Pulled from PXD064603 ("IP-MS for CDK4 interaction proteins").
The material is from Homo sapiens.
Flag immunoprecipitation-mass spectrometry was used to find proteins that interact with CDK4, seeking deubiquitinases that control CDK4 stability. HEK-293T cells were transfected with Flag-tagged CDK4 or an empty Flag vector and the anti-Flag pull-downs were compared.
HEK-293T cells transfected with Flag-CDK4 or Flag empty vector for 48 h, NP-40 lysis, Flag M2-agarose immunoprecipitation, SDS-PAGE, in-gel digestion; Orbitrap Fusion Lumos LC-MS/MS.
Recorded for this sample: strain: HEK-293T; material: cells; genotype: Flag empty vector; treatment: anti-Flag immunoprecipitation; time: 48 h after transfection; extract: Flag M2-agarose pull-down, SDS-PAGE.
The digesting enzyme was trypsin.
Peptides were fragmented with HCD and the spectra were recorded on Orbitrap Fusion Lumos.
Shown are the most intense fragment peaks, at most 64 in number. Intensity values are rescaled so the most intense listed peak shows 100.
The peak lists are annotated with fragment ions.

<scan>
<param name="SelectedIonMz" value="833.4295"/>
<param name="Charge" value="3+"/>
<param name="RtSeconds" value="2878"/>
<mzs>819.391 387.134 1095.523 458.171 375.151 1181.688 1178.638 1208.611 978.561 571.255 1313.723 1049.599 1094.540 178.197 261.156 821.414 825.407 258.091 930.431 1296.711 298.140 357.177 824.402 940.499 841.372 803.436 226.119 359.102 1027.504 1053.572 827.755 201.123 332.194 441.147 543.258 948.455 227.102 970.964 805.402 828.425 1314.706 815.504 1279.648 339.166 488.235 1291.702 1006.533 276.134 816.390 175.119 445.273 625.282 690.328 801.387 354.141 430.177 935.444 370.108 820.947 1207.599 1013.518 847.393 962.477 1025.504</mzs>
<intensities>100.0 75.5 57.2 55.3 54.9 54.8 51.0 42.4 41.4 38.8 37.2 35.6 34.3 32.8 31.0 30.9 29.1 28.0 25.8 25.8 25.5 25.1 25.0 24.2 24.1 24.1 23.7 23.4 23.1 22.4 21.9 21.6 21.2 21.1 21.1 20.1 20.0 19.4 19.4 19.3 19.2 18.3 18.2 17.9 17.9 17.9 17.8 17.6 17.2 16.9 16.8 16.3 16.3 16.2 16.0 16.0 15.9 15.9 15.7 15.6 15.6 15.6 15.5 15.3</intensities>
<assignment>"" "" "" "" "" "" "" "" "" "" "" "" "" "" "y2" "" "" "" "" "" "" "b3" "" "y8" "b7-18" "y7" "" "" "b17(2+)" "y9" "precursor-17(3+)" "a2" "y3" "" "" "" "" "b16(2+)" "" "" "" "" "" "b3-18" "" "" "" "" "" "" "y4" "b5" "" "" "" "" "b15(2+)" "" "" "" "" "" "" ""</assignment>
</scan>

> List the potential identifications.
EVQMHSFPLQFTLHC(+71.04)ALLANK
Match probability: 90%
Runners-up: none close

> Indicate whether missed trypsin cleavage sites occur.
None.

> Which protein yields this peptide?
Leucine-rich PPR motif-containing protein, mitochondrial (LRPPRC, P42704), residues 399 to 419.